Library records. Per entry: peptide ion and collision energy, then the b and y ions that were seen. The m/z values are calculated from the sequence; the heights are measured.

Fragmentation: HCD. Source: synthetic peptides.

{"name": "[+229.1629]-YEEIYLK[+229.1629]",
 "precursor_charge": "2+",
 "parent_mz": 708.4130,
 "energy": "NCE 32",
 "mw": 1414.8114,
 "mzs": [376.28,393.23,489.36,522.28,651.32,652.42,764.40,894.55,927.47,1023.59,1040.55],
 "intensities": [999,519,460,569,889,799,709,330,579,539,519],
 "ann": ["y1","b1","y2","b2","b3","y3","b4","y5","b5","y6","b6"]}

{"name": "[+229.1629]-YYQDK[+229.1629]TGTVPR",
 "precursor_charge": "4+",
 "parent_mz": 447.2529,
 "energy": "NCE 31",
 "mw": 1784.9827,
 "mzs": [175.12,265.16,272.17,371.24,410.90,465.26,472.29,494.31,529.31,551.82,556.30,578.82,615.85,630.36],
 "intensities": [250,150,160,90,30,30,170,519,400,999,849,100,709,400],
 "ann": ["y1","y5^2+","y2","y3","y9^3+","y10^3+","y4","y7^2+","y5","y8^2+","b2","b5^2+","y9^2+","y6"]}

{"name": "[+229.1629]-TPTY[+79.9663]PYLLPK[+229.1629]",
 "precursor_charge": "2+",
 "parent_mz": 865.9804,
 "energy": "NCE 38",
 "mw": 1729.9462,
 "mzs": [331.22,376.28,473.33,529.32,586.41,699.50,700.88,772.35,862.56,959.61,1032.46,1145.55,1258.63,1400.74],
 "intensities": [400,110,999,70,170,40,20,80,20,110,30,50,40,30],
 "ann": ["b1","y1","y2","b3","y3","y4","y9^2+","b4","y5","y6","b6","b7","b8","y9"]}

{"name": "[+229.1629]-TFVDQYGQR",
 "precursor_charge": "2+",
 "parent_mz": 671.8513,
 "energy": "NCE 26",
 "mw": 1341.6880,
 "mzs": [175.12,303.18,331.22,360.20,478.29,523.26,577.35,651.32,692.38,766.35,820.44,865.42,983.50,1012.48,1040.53,1168.58],
 "intensities": [190,10,160,20,100,40,120,999,999,100,220,90,140,210,100,130],
 "ann": ["y1","y2","b1","y3","b2","y4","b3","y5","b4","y6","b5","y7","b6","y8","b7","b8"]}